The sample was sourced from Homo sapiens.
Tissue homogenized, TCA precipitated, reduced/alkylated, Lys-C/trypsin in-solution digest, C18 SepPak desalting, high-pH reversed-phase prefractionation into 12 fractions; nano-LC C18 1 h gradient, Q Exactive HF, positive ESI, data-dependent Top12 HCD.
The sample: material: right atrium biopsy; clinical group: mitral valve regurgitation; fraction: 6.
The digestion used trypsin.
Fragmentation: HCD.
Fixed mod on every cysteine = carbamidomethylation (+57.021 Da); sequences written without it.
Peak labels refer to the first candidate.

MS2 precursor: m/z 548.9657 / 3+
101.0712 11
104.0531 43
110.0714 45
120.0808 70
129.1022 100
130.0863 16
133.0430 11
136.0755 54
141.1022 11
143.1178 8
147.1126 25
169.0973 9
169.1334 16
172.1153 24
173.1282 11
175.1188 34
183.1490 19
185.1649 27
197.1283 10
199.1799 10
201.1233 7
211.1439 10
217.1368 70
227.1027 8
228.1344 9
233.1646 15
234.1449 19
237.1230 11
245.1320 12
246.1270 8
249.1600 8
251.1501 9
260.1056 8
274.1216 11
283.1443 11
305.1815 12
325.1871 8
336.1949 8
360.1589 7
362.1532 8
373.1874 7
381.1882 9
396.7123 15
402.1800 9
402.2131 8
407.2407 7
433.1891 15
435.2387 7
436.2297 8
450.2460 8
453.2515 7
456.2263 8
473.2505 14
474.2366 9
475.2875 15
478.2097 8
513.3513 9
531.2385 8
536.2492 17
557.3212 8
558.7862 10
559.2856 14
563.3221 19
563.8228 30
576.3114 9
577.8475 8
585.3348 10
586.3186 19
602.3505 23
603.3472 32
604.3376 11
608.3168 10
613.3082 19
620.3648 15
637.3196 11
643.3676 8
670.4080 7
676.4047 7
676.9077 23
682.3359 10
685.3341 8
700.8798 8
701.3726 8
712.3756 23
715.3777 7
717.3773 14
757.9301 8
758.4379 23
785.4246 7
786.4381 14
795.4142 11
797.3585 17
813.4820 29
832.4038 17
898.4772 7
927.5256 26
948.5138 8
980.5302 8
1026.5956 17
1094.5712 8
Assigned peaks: 101.0712 Imm-Q; 104.0531 Imm-M; 129.1022 y1-18; 130.0863 y1-17; 147.1126 y1; 201.1233 y4-17^2; 217.1368 a2; 234.1449 y2; 245.1320 b2; 305.1815 y3; 325.1871 int NPI; 360.1589 b3; 407.2407 y8^2; 456.2263 b8-18^2; 473.2505 int MKVN; 474.2366 int DMKV; 475.2875 y5; 577.8475 y11^2; 585.3348 y6-18; 586.3186 y6-17; 603.3472 y6; 643.3676 y12^2; 700.8798 y13^2; 813.4820 y8; 832.4038 b7; 927.5256 y9; 1026.5956 y10
Leading candidate: MLDMKVNPIQGLASK
Certainty: 0.99
Calculated mass: 1643.8739 Da
Backbone bonds with an ion: 11 of 14
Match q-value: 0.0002
From protein: Cytochrome c oxidase subunit 4 isoform 1, mitochondrial (COX4I1, P13073)
Location: 145-159
Neutral mass: 1643.875 Da
Residues the ladder does not order: M1-L2, P8-I9, G11-L12